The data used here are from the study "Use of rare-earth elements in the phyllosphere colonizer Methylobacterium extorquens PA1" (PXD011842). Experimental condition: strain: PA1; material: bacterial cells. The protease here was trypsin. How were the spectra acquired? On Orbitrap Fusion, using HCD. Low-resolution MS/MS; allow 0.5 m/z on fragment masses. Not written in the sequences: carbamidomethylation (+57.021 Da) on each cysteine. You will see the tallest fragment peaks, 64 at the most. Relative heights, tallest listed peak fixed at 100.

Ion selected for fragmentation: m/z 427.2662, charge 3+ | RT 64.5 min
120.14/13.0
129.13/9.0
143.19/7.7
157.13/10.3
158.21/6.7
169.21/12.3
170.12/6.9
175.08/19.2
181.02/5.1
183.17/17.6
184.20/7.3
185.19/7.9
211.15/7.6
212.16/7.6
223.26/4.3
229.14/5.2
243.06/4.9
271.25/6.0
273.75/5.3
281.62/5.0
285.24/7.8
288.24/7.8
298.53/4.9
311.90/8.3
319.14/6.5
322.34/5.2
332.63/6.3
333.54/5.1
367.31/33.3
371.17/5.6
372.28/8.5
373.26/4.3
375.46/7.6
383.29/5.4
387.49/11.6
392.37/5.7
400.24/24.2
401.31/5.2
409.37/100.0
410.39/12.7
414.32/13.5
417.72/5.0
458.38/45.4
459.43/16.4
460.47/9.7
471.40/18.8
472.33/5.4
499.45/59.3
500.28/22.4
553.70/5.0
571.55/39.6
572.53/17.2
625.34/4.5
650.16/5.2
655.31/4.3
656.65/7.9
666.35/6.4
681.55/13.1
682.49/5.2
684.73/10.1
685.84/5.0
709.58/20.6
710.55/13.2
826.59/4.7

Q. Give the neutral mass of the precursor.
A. It comes to 1278.777 Da, via (m/z − 1.00728) × 3.

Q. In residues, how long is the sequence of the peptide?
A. Residue count: 12.

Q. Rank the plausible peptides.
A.
1) RDGAVPLIAVLR (0.99)

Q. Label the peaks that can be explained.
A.
499.45: b_5
458.38: y_4
571.55: y_5
400.24: b_4
500.28: b_5 iso1
709.58: b_7
175.08: y_1
471.40: a_5
572.53: y_5 iso1
459.43: y_4 iso1
387.49: y_3
684.73: y_6
129.13: a_1
372.28: a_4
288.24: y_2
401.31: b_4 iso1
685.84: y_6 iso1

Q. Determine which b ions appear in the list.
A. b4, b5 and b7.

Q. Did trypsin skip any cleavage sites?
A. 1, C-terminal to R1.